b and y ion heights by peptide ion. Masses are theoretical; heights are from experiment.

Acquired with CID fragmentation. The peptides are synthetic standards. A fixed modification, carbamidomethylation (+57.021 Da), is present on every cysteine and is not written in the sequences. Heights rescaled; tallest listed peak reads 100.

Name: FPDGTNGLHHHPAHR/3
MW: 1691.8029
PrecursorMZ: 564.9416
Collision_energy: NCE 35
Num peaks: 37
175.119 8 y1
240.638 4 y4++
245.128 6 b2
309.167 8 y5++
312.178 2 y2
360.155 6 b3
377.696 13 y6++
383.215 3 y3
417.177 4 b4
446.226 8 y7++
470.220 5 b9++
480.268 45 y4
502.768 4 y8++
518.225 6 b5
531.279 21 y9++
538.749 33 b10++
588.300 10 y10++
607.279 32 b11++
617.327 17 y5
632.267 2 b6
638.824 7 y11++
655.805 4 b12++
667.335 45 y12++
689.289 3 b7
691.323 3 b13++
724.848 100 y13++
754.386 7 y6
759.853 63 b14++
773.375 37 y14++
802.373 2 b8
891.444 1 y7
939.432 8 b9
1061.550 1 y9
1076.491 5 b10
1175.593 1 y10
1213.550 1 b11
1276.641 1 y11

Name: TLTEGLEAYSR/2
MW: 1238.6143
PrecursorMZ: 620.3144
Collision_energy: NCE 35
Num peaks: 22
175.119 1 y1
215.139 14 b2
262.151 12 y2
316.187 7 b3
398.203 1 y7++
425.214 25 y3
445.229 8 b4
462.725 1 y8++
496.251 33 y4
502.251 4 b5
513.249 73 y9++
569.791 4 y10++
625.294 15 y5
738.378 17 y6
744.377 12 b7
795.400 60 y7
815.415 11 b8
924.442 31 y8
978.478 11 b9
1025.490 100 y9
1065.510 3 b10
1138.574 1 y10

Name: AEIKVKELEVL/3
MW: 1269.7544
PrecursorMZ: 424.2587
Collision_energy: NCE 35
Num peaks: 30
132.102 6 y1
201.087 5 b2
221.637 1 b4++
231.170 2 y2
271.171 1 b5++
314.171 2 b3
335.218 1 b6++
360.213 1 y3
365.721 1 y6++
399.740 1 b7++
415.255 1 y7++
442.266 1 b4
456.282 1 b8++
473.297 1 y4
479.303 1 y8++
520.803 9 b9++
535.845 13 y9++
541.334 2 b5
570.337 100 b10++
600.366 2 y10++
602.340 1 y5
669.429 1 b6
730.435 1 y6
798.472 1 b7
829.503 1 y7
911.556 1 b8
957.598 1 y8
1040.599 1 b9
1070.682 1 y9
1139.667 1 b10

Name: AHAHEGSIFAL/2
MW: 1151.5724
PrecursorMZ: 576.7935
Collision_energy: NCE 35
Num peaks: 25
203.139 3 y2
209.103 1 b2
273.625 1 b5++
280.140 1 b3
302.135 1 b6++
345.651 1 b7++
350.207 4 y3
402.193 6 b8++
417.199 1 b4
463.292 1 y4
475.728 51 b9++
511.246 100 b10++
541.275 1 y10++
546.242 2 b5
550.324 1 y5
603.263 1 b6
607.345 1 y6
690.295 2 b7
736.388 1 y7
803.379 14 b8
873.446 1 y8
944.484 3 y9
950.448 12 b9
1021.485 2 b10
1081.542 1 y10

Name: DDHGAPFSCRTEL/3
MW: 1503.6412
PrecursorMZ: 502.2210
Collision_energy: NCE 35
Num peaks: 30
213.074 1 b4++
231.061 2 b2
261.145 1 y2
297.119 3 b6++
339.666 3 y5++
362.192 3 y3
368.120 1 b3
370.654 25 b7++
383.182 12 y6++
414.170 16 b8++
425.142 3 b4
494.185 15 b9++
496.179 26 b5
505.242 1 y8++
518.293 3 y4
540.761 1 y9++
569.271 1 y10++
572.235 9 b10++
593.231 1 b6
622.759 8 b11++
637.801 2 y11++
678.324 20 y5
687.281 100 b12++
695.314 2 y12++
740.300 7 b7
765.356 12 y6
827.332 1 b8
912.424 1 y7
1009.477 1 y8
1244.511 1 b11

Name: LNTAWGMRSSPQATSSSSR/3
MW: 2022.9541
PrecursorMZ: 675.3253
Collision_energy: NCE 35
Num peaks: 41
228.134 8 b2
262.127 2 y5++
262.151 2 y2
329.182 5 b3
348.170 1 y7++
349.183 3 y3
400.219 9 b4
412.199 1 y8++
436.215 11 y4
460.725 34 y9++
465.734 2 b8++
504.241 5 y10++
509.250 3 b9++
523.247 14 y5
552.766 7 b10++
586.298 15 b5
601.293 8 b11++
624.295 24 y6
625.808 20 y12++
643.320 33 b6
665.322 12 b12++
691.328 19 y13++
695.332 17 y7
700.841 8 b13++
719.839 100 y14++
751.364 8 b14++
774.360 8 b7
794.880 9 b15++
823.390 7 y8
838.396 6 b16++
848.397 43 y16++
881.912 17 b17++
898.921 79 y17++
920.443 24 y9
925.429 4 b18++
930.461 6 b8
1007.475 3 y10
1017.493 3 b9
1104.526 14 b10
1201.578 1 b11
1329.637 1 b12

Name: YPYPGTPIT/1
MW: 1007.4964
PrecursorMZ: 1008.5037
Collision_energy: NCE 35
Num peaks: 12
330.202 10 y3
424.187 8 b3
431.250 3 y4
488.271 1 y5
521.239 2 b4
578.261 4 b5
585.324 100 y6
679.309 40 b6
748.388 44 y7
776.361 1 b7
845.440 11 y8
889.445 44 b8

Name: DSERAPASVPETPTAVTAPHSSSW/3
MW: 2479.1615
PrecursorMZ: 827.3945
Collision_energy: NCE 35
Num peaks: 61
280.127 1 b5++
292.129 1 y2
302.130 1 y5++
332.109 1 b3
350.656 1 y6++
364.172 1 b7++
379.161 1 y3
386.175 1 y7++
407.688 1 b8++
436.698 1 y8++
457.222 6 b9++
466.193 1 y4
486.233 1 y9++
488.210 1 b4
505.749 1 b10++
521.751 1 y10++
559.247 3 b5
570.270 2 b11++
572.275 1 y11++
603.252 3 y5
656.300 1 b6
669.320 2 b13++
671.325 9 y13++
700.305 35 y6
719.844 3 b14++
727.337 4 b7
735.847 1 y14++
755.363 23 b15++
771.342 28 y7
784.373 74 y15++
804.897 19 b16++
814.369 4 b8
833.907 2 y16++
855.421 17 b17++
872.390 42 y8
877.423 3 y17++
890.939 27 b18++
913.437 100 b9
939.466 2 b19++
961.468 5 y19++
971.458 24 y9
1007.995 1 b20++
1010.490 1 b10
1042.495 6 y10
1051.511 1 b21++
1075.037 1 y21++
1095.027 7 b22++
1138.543 13 b23++
1139.533 10 b11
1139.559 10 y22++
1143.543 3 y11
1240.580 36 b12
1240.596 36 y12
1337.633 1 b13
1341.643 2 y13
1438.681 1 b14
1470.686 1 y14
1509.718 1 b15
1567.739 7 y15
1608.786 1 b16
1709.834 1 b17

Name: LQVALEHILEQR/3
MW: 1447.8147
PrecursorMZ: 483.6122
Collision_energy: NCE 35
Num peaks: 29
152.092 1 y2++
175.119 1 y1
242.150 14 b2
303.178 2 y2
329.698 1 y5++
341.218 3 b3
396.224 1 b7++
398.227 1 y6++
412.255 1 b4
432.220 1 y3
452.766 1 b8++
462.749 4 y7++
509.308 1 b9++
519.291 4 y8++
525.340 1 b5
545.304 2 y4
554.809 24 y9++
573.830 1 b10++
604.343 100 y10++
637.859 1 b11++
654.382 1 b6
658.388 1 y5
668.373 6 y11++
791.441 1 b7
795.447 1 y6
904.525 1 b8
924.490 1 y7
1017.609 1 b9
1037.574 1 y8

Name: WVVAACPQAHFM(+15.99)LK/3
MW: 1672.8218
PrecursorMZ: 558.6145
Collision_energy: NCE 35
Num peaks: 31
204.120 1 y3++
260.197 1 y2
286.155 26 b2
346.183 1 y5++
381.702 1 y6++
385.223 8 b3
407.232 1 y3
445.731 1 y7++
456.261 3 b4
494.258 3 y8++
527.298 2 b5
554.301 1 y4
574.273 7 y9++
609.792 10 y10++
634.306 1 b11++
645.310 30 y11++
687.328 1 b6
691.360 1 y5
694.844 100 y12++
707.823 1 b12++
744.379 12 y13++
762.397 1 y6
764.365 1 b13++
784.381 1 b7
890.455 1 y7
912.440 1 b8
983.477 1 b9
987.508 1 y8
1147.539 1 y9
1218.576 1 y10
1289.613 1 y11

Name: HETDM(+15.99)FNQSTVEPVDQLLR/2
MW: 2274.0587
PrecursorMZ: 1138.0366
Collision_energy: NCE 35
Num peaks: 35
368.156 1 b3
401.287 1 y3
483.183 4 b4
529.346 17 y4
585.330 2 y10++
604.238 1 b10++
630.219 1 b5
644.373 3 y5
743.441 1 y6
777.287 2 b6
816.354 2 b14++
823.431 4 y14++
840.494 55 y7
891.330 7 b7
954.462 1 y16++
969.536 28 y8
994.439 1 b17++
1004.986 3 y17++
1019.389 6 b8
1068.605 5 y9
1069.507 4 y18++
1106.421 100 b9
1169.652 10 y10
1207.468 3 b10
1256.684 10 y11
1306.537 8 b11
1384.743 5 y12
1435.579 17 b12
1498.786 9 y13
1532.632 1 b13
1631.701 2 b14
1645.854 2 y14
1746.728 5 b15
1792.890 4 y15
1907.917 3 y16